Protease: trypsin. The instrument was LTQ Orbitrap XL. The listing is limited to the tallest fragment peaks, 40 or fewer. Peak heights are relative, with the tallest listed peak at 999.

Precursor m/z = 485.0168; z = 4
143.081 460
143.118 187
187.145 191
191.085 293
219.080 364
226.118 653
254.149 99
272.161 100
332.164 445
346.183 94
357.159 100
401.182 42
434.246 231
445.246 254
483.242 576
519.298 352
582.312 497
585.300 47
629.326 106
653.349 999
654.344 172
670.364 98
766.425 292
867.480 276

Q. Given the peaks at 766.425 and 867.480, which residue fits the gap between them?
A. The gap amounts to 101.055; the matching residue is threonine (T) at residue mass 101.048.

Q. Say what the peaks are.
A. {"y6": 653.349, "internal-PQ": 226.118, "y4": 483.242, "y5": 582.312, "b3": 332.164, "b2": 219.080, "y10++": 519.298, "a2": 191.085, "y7": 766.425, "y8": 867.480, "b4": 445.246, "y8++": 434.246, "internal-GLT": 272.161, "internal-PQM": 357.159, "internal-GLT-H2O": 254.149, "b6": 670.364, "y3": 346.183}

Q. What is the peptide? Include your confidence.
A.
1. SMILPQMVGLTIAVHNGR, 99%

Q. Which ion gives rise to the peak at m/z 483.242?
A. The peak at m/z 483.242 belongs to y4, i.e. the last 4 residues (HNGR), charge 1+.

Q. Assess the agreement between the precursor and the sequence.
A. Taking 485.0169 as the calculated m/z, the error equals -0.3 ppm.

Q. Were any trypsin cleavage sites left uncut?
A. None.

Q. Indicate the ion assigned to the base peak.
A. It is y6 at m/z 653.349: the last 6 residues (AVHNGR), charge 1+.